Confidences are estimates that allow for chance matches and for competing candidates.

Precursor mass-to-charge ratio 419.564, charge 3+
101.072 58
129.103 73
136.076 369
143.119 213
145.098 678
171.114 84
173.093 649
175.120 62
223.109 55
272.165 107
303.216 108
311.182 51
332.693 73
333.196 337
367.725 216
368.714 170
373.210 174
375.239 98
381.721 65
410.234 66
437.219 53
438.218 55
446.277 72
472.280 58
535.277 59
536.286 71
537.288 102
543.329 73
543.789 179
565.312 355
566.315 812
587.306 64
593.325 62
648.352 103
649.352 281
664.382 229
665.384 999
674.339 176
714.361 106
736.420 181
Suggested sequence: AVGRTDNPAISR
P(correct): 0.90
Alternative assignments: -
Modifications: none
Elemental formula: C51H89N19O18
Theoretical neutral mass: 1255.6633 Da
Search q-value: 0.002
From protein: Acetolactate synthase small subunit (SAMN02745219_01103, A0A1M6E5A2)
Peptide ends: one end was not made by the enzyme
Order not fixed by the main ion series: G3-N7, I10-S11
Fragment annotation: 143.119: a2, 171.114: b2, 175.120: y1, 272.165: y5++, 375.239: y3, 446.277: y4, 535.277: y10-NH3++, 543.329: y5, 543.789: y10++, 593.325: y11++, 714.361: b7

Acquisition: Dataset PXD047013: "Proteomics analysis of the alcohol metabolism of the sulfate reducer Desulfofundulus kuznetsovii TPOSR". The specimen is from Desulfofundulus sp. TPOSR. Sample details: strain: TPOSR (DSM 110707); genome: GCF_011393055.1; material: cells; treatment: methanol (20 mM) as electron donor; time: mid-exponential phase. Digestion enzyme: trypsin. The peptide ions were fragmented by HCD; the mass spectrometer was Orbitrap Exploris 480.